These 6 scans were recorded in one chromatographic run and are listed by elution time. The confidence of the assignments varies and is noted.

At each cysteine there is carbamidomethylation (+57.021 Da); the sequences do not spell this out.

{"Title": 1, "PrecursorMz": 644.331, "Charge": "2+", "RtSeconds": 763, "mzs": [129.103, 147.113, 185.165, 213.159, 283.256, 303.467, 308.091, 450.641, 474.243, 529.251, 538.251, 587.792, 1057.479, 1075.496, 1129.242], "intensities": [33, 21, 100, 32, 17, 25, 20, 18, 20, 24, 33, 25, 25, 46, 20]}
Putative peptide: IVEQDGKDAANK [90%]
Fragment assignments: 129.103 is y1-H2O+, 147.113 is y1+, 185.165 is a2+, 213.159 is b2+, 529.251 is y10-H2O++, 538.251 is y10++, 587.792 is y11++, 1057.479 is y10-H2O+, 1075.496 is y10+

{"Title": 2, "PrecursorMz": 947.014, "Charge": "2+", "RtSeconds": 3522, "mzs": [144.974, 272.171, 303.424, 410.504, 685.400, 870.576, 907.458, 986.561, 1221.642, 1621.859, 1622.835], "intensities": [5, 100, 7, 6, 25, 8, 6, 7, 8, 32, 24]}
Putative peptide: LSEAPSHGKPIILYDPR [60%]; else other [40%]
Fragment assignments: 272.171 is y2+, 907.458 is b9+, 986.561 is y8+, 1621.859 is b15+

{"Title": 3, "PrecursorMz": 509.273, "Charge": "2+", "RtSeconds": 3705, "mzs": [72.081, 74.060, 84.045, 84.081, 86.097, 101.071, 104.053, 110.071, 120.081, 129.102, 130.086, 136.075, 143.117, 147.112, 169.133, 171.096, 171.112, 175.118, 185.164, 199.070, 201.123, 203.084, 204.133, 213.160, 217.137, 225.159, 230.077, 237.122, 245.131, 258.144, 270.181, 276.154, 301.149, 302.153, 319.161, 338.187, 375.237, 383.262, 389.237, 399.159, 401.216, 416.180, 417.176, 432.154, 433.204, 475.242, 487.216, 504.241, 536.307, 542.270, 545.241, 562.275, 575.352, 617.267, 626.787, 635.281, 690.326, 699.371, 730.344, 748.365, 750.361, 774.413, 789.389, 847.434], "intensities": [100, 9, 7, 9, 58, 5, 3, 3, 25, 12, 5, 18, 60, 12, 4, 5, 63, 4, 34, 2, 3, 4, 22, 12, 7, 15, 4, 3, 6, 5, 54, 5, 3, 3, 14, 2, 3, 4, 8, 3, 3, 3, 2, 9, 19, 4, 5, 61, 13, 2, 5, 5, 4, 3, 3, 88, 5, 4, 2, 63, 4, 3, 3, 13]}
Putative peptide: GLVIMANDGK [99%]
Fragment assignments: 72.081 is immonium V, 84.081 is immonium K-NH3, 86.097 is immonium L/I, 104.053 is immonium M, 129.102 is y1-H2O+, 130.086 is y1-NH3+, 143.117 is a2+, 147.112 is y1+, 171.112 is b2+, 185.164 is int(LV-CO), 203.084 is int(MA), 204.133 is y2+, 213.160 is int(LV), 217.137 is int(IM-CO), 230.077 is int(ND), 245.131 is int(IM), 270.181 is b3+, 301.149 is y3-H2O+, 319.161 is y3+, 383.262 is b4+, 416.180 is y4-NH3+, 432.154 is int(MAND), 433.204 is y4+, 487.216 is y5-NH3+, 504.241 is y5+, 617.267 is y6-H2O+, 635.281 is y6+, 748.365 is y7+, 847.434 is y8+

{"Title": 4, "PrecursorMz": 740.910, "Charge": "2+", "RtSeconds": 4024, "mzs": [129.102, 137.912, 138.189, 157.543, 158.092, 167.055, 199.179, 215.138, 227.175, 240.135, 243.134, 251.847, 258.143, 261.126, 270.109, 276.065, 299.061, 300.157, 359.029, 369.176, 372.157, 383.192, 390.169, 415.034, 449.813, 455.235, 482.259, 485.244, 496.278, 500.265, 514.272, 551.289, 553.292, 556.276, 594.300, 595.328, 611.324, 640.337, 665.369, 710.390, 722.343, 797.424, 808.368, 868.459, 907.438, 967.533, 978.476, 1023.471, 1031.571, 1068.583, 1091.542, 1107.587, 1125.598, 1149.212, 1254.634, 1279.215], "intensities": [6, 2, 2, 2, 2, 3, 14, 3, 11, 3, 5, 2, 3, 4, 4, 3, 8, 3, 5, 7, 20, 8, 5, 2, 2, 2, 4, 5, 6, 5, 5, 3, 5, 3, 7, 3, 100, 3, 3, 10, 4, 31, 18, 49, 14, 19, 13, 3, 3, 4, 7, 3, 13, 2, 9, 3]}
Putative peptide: ILEGTVASVPPQGGR [99%]
Fragment assignments: 158.092 is y1-NH3+, 199.179 is a2+, 215.138 is int(LE-CO), 227.175 is b2+, 240.135 is int(GTV-H2O), 243.134 is int(LE), 258.143 is int(GTV), 496.278 is b5-H2O+, 514.272 is y5+, 594.300 is y6-NH3+, 611.324 is y6+, 710.390 is y7+, 797.424 is y8+, 868.459 is y9+, 967.533 is b10+, 1068.583 is y11+, 1107.587 is y12-H2O+, 1125.598 is y12+, 1254.634 is y13+

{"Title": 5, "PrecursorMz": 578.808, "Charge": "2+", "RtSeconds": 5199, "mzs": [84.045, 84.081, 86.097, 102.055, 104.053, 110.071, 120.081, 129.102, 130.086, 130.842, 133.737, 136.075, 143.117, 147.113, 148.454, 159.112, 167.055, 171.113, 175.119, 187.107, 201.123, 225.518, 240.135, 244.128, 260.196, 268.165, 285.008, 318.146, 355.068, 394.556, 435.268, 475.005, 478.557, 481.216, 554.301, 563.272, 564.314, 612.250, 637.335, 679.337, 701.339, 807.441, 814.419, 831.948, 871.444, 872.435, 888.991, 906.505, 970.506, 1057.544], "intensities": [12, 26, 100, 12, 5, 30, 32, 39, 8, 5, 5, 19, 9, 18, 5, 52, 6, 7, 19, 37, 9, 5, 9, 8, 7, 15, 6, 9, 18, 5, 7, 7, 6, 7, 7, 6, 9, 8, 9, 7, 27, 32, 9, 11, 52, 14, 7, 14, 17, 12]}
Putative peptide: VSVGIM(ox)YMIK [95%]
Fragment assignments: 84.081 is immonium K-NH3, 86.097 is immonium L/I, 104.053 is immonium M, 129.102 is y1-H2O+, 130.086 is y1-NH3+, 136.075 is immonium Y, 143.117 is int(GI-CO), 147.113 is y1+, 159.112 is a2+, 171.113 is int(GI), 187.107 is b2+, 244.128 is int(SVG), 260.196 is y2+, 268.165 is b3-H2O+, 318.146 is int(GIM(ox)), 554.301 is y4+, 637.335 is y5-CH4SO+, 701.339 is y5+, 807.441 is y7-CH4SO+, 814.419 is y6+, 871.444 is y7+, 906.505 is y8-CH4SO+, 970.506 is y8+, 1057.544 is y9+

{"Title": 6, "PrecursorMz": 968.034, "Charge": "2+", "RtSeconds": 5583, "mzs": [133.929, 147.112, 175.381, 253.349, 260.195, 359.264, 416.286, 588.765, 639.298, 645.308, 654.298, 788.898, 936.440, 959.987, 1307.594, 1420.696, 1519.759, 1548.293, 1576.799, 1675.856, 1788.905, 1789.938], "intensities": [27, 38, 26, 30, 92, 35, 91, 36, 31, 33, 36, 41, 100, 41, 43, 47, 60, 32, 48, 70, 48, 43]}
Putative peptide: VRDGYGQTESTLLVGVLK [90%]
Fragment assignments: 147.112 is y1+, 260.195 is y2+, 359.264 is y3+, 416.286 is y4+, 588.765 is b11-H2O++, 645.308 is b12-H2O++, 788.898 is b15++, 1420.696 is b13+, 1519.759 is b14+, 1576.799 is b15+, 1675.856 is b16+

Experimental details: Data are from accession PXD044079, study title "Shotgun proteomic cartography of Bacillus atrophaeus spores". The sample comes from Bacillus atrophaeus ATCC 9372. Shotgun proteomics was used to catalogue the proteome of Bacillus atrophaeus spores, a biological indicator used to test decontamination procedures. Four spore protein samples were analysed. Recorded for this sample: strain: ATCC 9372; material: spores; extract: SDS-PAGE single band, trypsin digest. The digestion used trypsin. Note that the instrument was Q Exactive HF.